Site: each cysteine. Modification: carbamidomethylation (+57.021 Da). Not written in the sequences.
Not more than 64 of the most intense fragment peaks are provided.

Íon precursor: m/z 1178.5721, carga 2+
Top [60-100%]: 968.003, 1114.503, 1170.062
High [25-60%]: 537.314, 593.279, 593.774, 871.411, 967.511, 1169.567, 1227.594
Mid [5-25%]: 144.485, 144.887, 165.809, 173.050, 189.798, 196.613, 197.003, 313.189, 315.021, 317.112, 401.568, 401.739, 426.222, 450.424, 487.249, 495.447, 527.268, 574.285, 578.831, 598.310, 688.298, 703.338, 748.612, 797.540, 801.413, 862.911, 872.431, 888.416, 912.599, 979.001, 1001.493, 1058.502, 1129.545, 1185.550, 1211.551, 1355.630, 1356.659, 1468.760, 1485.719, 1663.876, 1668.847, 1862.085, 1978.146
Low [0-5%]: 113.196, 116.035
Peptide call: IQAMEDSLLQIQDSWATHNR (99%)
Mods: none | Chemical formula: C100H158N30O34S | Calculated monoisotopic mass: 2355.1277 Da | Protein's organism: Homo sapiens
Ions assigned:
313.189	b3
426.222	y3
527.268	y4
598.310	y5
688.298	b6
871.411	y7
888.416	b8
1001.493	b9
1114.503	y9
1129.545	b10
1169.567	parent-H2O^2
1170.062	parent-NH3^2
1227.594	y10
1355.630	y11
1485.719	b13
1668.847	y14

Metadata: Derived from Homo sapiens. Fragmented by HCD.